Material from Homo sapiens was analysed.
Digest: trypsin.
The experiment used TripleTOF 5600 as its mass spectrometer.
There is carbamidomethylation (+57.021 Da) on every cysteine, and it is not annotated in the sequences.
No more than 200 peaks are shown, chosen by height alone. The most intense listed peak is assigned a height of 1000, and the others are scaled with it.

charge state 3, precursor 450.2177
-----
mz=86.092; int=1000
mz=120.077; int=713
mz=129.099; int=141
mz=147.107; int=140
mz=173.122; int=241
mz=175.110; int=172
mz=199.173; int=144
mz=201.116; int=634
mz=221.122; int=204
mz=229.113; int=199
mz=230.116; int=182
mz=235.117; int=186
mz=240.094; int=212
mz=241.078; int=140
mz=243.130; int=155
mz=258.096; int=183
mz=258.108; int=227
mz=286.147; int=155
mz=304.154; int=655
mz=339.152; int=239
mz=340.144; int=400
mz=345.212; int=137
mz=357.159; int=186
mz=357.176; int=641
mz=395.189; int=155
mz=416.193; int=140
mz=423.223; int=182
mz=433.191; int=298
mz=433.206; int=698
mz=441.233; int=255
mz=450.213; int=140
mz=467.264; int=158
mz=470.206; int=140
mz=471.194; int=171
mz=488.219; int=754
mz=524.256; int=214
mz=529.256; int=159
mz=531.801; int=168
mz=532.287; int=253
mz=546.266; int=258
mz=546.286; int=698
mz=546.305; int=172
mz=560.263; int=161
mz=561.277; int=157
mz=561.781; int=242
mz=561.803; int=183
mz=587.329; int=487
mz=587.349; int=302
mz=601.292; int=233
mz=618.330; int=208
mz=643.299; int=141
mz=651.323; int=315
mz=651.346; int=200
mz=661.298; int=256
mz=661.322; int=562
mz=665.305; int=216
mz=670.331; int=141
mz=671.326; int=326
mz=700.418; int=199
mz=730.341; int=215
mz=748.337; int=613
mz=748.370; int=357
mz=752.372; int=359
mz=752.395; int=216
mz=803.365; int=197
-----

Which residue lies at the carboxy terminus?
Arginine (R).

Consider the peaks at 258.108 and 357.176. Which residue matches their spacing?
The separation is 99.068, consistent with valine (V) at residue mass 99.068.

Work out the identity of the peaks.
240.094: b_2-H2O, 241.078: b_2-NH3, 258.108: b_2, 286.147: y_2-H2O, 340.144: b_3-NH3, 357.176: b_3, 433.206: y_3, 470.206: b_4-H2O, 471.194: b_4-NH3, 488.219: b_4, 529.256: y_4-NH3, 546.266: y_9(2+), 546.286: y_4, 601.292: b_5, 643.299: y_5-H2O, 661.322: y_5, 670.331: b_6-H2O, 730.341: y_6-H2O, 748.337: y_6, 803.365: b_7

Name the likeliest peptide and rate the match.
QEVMISDLEER
How sure: 99%

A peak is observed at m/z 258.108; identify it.
The peak at m/z 258.108 belongs to b_2, i.e. the first 2 residues (QE), charge 1+.